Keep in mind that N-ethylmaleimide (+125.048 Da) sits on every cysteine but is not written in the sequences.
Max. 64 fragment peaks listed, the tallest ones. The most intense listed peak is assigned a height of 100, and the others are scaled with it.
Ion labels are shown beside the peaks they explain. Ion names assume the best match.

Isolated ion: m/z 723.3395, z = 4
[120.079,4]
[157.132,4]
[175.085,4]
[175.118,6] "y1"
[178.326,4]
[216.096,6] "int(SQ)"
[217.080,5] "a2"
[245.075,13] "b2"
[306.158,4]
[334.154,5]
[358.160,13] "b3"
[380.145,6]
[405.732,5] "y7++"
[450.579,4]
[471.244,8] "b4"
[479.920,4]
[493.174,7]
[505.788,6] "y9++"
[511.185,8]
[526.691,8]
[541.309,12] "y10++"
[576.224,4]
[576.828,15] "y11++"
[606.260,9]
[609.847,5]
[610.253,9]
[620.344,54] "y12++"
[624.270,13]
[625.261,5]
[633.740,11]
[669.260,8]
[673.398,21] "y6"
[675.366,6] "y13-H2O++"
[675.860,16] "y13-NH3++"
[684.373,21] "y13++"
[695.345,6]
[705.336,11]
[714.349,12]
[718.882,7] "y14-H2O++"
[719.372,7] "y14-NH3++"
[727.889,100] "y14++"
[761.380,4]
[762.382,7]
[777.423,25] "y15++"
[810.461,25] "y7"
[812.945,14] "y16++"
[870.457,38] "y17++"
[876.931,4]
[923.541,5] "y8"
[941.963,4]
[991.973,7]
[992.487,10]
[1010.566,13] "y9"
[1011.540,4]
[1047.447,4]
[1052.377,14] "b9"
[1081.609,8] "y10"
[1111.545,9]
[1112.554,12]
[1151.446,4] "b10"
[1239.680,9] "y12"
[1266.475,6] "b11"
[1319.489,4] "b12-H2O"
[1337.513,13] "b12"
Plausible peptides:
1. DEIILEGNDVDAVSQSAASIHGQTLVR + an iron(III) ion in place of three protons (+52.911 Da) (site open)	90%

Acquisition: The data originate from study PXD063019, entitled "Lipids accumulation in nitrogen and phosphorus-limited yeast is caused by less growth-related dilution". Species listed for the study: Yarrowia lipolytica and Rhodotorula toruloides. Digestion: trypsin. Which fragmentation method? HCD.